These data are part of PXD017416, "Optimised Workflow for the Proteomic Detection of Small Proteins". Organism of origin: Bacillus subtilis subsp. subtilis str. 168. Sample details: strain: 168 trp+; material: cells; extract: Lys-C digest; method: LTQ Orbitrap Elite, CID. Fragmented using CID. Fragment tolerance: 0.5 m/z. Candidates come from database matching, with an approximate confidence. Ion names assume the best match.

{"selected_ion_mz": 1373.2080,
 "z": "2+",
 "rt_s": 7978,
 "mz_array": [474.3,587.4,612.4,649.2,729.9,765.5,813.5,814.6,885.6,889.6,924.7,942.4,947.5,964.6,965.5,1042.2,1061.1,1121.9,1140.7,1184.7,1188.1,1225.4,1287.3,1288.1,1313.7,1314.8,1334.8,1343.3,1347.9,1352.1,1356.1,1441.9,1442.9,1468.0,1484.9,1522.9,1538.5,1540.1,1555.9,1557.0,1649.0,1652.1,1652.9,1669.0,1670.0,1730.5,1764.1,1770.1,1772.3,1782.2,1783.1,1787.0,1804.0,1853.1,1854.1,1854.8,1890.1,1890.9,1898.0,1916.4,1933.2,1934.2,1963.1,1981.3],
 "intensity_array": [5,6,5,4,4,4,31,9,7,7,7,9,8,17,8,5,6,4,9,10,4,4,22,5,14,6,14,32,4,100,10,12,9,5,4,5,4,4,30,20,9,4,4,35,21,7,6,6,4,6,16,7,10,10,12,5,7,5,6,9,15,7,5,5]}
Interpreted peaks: 474.3 is y4, 587.4 is y5 +I, 813.5 is y7 +PE, 942.4 is y8 +E, 1184.7 is y10 +EI, 1313.7 is y11 +E, 1441.9 is y12 +K, 1555.9 is y13 +N, 1669.0 is y14 +L, 1853.1 is y16 +AI, 1287.3 is y22^2+, 765.5 is b6, 964.6 is b8 +QA, 1804.0 is b15, 1933.2 is b16 +E, 924.7 is y8-18, 1764.1 is y15-18, 1963.1 is y17-18, 947.5 is b8-17, 1787.0 is b15-17, 814.6 is y7 isotope, 965.5 is b8 isotope, 1314.8 is y11 isotope, 1442.9 is y12 isotope, 1557.0 is y13 isotope, 1670.0 is y14 isotope, 1854.1 is y16 isotope, 1934.2 is b16 isotope
Leading candidate: [+43.0058]-ELYSQTQAILNKEEIEPEIMPVK - 85%; alternatively anything else - 15%
Modifications: carbamylation on the N-terminus
Elemental formula: C121H197N29O41S
Theoretical neutral mass: 2744.3942 Da
Matched intensity: 51%
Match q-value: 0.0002
Source protein: Aspartate-semialdehyde dehydrogenase (asd, Q04797)
Protein positions: 169-191
Organism: Bacillus subtilis
Observed mass: 2744.401 Da